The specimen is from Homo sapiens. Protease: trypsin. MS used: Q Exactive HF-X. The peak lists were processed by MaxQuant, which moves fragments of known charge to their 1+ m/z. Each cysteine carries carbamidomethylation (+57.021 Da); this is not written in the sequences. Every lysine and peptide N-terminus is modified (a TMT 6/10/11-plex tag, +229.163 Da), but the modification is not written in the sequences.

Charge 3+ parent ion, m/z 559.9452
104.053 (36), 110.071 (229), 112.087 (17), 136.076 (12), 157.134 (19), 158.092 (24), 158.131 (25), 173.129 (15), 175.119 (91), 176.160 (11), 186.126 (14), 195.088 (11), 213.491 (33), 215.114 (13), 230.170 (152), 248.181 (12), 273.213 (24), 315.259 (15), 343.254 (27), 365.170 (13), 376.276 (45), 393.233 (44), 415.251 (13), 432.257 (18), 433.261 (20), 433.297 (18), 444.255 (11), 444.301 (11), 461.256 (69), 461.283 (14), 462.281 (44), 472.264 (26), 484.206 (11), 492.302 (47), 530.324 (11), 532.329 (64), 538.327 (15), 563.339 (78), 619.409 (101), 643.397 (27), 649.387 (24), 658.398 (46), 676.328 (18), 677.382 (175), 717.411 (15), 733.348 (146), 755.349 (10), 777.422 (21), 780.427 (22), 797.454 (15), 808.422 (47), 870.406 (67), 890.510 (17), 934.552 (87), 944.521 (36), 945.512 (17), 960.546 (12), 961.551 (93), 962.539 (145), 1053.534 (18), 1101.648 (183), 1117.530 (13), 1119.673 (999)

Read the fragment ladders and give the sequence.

Precursor (3+) at m/z 559.9452: neutral mass 1676.814 Da.

y ladder (C-terminus first), start = water + proton (19.018):
y1 175.119: +156.101 = R
y? 432.257: +257.138 = tentatively R + T, order unknown
y? 676.328: +244.071 = tentatively D + E, or M(+15.99) + P, order unknown
y? 733.348: +57.020 = G
y? 870.406: +137.058 = H
Going from the last y ion to the whole peptide (MH+): 807.42 = a gap of unknown composition

The b-ion series, read from the N-terminus, with a start of 1.007 (one proton):
b1 393.233: +392.226 = Y with the terminal +229.16
b2 492.302: +99.069 = V
b3 563.339: +71.037 = A
b4 677.382: +114.043 = N
b5 808.422: +131.040 = M
b? 1117.530: +309.108 = a gap of unknown composition

The complement of y 676.328 lies 115.03 from b 1117.530: D
The complement of y 432.257 lies 129.04 from b 1117.530: E

Together the steps give YVANMHGDE<257.138>R, with each open stretch written as its mass.

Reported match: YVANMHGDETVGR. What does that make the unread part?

257.138 Da is TVG, whose residues add up to 257.138.
Whole peptide: calculated 1676.814 Da, measured 1676.814.

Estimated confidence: almost certain, 99%
Assigned peaks: {"175.119": "y1+", "432.257": "y4+", "676.328": "y6+", "733.348": "y7+", "870.406": "y8+", "393.233": "b1+", "492.302": "b2+", "563.339": "b3+", "677.382": "b4+", "808.422": "b5+", "1117.530": "b8+", "158.092": "y1-NH3+", "215.114": "y2-NH3+", "649.387": "a4+", "780.427": "a5+", "104.053": "immonium M", "110.071": "immonium H", "112.087": "immonium R-NH3", "136.076": "immonium Y", "230.170": "intact tag"}